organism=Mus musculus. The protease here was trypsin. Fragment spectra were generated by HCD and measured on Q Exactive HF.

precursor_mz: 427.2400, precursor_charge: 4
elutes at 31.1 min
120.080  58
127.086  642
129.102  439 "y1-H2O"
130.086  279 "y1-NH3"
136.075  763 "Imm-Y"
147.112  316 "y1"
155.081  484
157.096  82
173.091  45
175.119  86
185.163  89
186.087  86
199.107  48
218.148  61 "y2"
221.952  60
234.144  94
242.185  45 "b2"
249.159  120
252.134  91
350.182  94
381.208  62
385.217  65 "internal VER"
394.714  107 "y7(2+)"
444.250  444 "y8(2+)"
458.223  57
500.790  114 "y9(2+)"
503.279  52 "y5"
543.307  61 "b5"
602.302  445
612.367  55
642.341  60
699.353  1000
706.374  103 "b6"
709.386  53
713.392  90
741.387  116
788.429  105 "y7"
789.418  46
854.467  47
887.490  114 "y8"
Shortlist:
* LKETAYIVERPSTAK - very strong, 99%
Molecular formula: C76H128N20O24; Precursor mass error: -5.9 ppm; Matched intensity: 43%; Backbone bonds with an ion: 8 of 14; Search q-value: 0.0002; Measured neutral mass: 1704.931 Da; Residues whose order the peaks leave open: L1-K2, E3-A5, E9-R10, P11-T13